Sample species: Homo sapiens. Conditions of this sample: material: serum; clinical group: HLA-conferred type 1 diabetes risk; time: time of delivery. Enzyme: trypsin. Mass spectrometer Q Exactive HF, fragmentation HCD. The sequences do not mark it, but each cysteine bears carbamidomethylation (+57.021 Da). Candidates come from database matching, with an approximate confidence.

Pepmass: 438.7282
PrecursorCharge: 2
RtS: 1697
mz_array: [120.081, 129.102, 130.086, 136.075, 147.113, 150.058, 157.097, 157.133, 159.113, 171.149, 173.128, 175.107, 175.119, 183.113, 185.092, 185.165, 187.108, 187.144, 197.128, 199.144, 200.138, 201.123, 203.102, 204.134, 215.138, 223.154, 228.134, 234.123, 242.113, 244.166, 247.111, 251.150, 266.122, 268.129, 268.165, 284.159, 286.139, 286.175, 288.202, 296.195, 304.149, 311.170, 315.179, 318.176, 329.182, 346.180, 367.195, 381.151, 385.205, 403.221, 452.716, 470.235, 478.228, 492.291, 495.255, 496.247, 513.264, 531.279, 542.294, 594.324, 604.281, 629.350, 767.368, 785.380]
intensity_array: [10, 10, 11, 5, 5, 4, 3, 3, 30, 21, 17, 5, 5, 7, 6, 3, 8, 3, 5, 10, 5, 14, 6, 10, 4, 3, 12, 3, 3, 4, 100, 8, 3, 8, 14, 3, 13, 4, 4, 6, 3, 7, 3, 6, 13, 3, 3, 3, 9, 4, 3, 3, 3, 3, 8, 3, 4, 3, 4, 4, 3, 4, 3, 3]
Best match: TTTVQVPM (prob. 99%)
Mods: none
Elemental formula: C37H65N9O13S
Theoretical neutral mass: 875.4423 Da
Matched intensity: 36%
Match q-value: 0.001
Species: Homo sapiens
Precursor neutral mass: 875.442 Da
What each peak is: 150.058: y(1); 247.111: y(2); 346.180: y(3); 203.102: b(2); 304.149: b(3); 403.221: b(4); 531.279: b(5); 185.092: b(2)-H2O; 286.139: b(3)-H2O; 385.205: b(4)-H2O; 513.264: b(5)-H2O; 175.107: a(2); 311.170: TVQ-H2O internal; 329.182: TVQ internal